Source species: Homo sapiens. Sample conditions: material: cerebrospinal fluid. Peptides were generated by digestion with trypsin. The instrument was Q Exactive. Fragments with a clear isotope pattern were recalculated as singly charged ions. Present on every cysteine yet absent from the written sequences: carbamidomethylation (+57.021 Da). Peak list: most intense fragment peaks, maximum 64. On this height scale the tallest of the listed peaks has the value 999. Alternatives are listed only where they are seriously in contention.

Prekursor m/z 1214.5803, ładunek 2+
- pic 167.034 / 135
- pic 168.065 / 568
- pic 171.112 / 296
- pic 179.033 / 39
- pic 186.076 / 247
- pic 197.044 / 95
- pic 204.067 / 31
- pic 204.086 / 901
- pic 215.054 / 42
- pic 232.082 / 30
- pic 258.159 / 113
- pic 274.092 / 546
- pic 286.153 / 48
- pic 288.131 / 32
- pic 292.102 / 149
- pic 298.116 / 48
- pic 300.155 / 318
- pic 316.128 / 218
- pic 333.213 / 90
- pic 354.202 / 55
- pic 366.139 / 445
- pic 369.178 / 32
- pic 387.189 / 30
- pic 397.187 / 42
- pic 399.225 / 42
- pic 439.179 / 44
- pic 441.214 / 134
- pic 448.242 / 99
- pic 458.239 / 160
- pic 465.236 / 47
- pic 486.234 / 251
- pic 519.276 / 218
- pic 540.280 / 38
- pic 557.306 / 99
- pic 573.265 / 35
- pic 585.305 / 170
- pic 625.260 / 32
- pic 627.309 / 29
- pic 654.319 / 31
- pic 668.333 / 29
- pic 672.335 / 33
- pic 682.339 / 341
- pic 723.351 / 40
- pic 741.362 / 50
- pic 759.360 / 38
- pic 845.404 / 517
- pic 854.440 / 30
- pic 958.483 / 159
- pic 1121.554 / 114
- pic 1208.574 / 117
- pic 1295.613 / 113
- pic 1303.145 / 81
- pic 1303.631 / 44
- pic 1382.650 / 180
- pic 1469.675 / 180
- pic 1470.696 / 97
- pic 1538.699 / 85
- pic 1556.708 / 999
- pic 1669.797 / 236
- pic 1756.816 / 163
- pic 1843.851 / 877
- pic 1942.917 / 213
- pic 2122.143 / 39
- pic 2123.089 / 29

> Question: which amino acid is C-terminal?
Residue: lysine (K).

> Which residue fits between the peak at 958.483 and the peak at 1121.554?
It works out to 163.071, which fits tyrosine (Y) (residue mass 163.063).

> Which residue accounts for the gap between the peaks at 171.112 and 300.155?
Gap: 129.043 | Match: glutamate (E) | Residue mass: 129.043

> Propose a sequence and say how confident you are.
#1 GLEWVSSISSSSSYIYYADSVK (prob. 99%)

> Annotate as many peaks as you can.
y14 1556.71
y17 1843.85
y7 845.40
y6 682.34
b3 300.16
b2 171.11
b4 486.23
y15 1669.80
y5 519.28
int(EW) 316.13
y18 1942.92
y13 1469.68
y12 1382.65
b5 585.31
y16 1756.82
a4 458.24
y8 958.48
y10 1208.57
y9 1121.55
int(WV-CO) 258.16
y11 1295.61
y4 448.24
a5 557.31
b14 1470.70
y3 333.21
y14-H2O 1538.70
b7-H2O 741.36
int(WV) 286.15
int(EW-H2O) 298.12
b7 759.36
b6 672.34
int(EW-CO) 288.13
b6-H2O 654.32
b8-H2O 854.44

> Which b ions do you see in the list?
b2, b3, b4, b5, b6, b7 and b14.

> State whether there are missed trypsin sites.
There are none.

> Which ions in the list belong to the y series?
y3, y4, y5, y6, y7, y8, y9, y10, y11, y12, y13, y14, y15, y16, y17 and y18.

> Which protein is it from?
Immunoglobulin heavy variable 3-21 (IGHV3-21, A0A0B4J1V1), residues 63 to 84.